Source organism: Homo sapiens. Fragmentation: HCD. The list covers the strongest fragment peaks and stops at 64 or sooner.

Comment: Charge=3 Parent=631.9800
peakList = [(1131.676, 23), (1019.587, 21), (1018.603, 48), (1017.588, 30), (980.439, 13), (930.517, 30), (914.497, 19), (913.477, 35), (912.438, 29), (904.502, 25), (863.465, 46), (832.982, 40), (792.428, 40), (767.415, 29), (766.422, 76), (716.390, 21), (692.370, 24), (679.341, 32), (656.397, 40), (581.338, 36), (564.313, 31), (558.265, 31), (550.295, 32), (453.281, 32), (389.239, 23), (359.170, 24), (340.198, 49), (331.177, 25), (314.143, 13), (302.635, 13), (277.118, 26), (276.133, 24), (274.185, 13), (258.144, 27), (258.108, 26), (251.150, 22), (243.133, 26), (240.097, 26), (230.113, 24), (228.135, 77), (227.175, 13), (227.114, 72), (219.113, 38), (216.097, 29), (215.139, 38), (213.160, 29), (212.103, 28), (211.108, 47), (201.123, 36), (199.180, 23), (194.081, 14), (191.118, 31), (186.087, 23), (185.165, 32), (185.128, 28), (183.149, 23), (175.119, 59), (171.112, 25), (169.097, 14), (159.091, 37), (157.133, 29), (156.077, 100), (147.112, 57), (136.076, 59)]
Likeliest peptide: AGTFQAFEQFGQQLLAH via the M+1 peak, probability 90%
PTMs: none | Formula: C87H125N23O25 | Share of listed intensity explained: 28% | From protein: Spectrin alpha chain, non-erythrocytic 1 (SPTAN1, Q13813) | Location: 1392-1408 | Organism: Homo sapiens | Measured neutral mass: 1892.918 Da (M+1 peak) | Order taken from the database: A1-T3, F4-Q9, G11-Q12
Peaks accounted for: 156.077 (y1), 212.103 (b3-H2O), 227.114 (y2), 230.113 (b3), 314.143 (int. GQQ), 340.198 (y3), 359.170 (b4-H2O), 453.281 (y4), 558.265 (b6-H2O), 564.313 (y5-NH3), 581.338 (y5), 692.370 (y6-NH3), 766.422 (y7), 913.477 (y8), 980.439 (b9)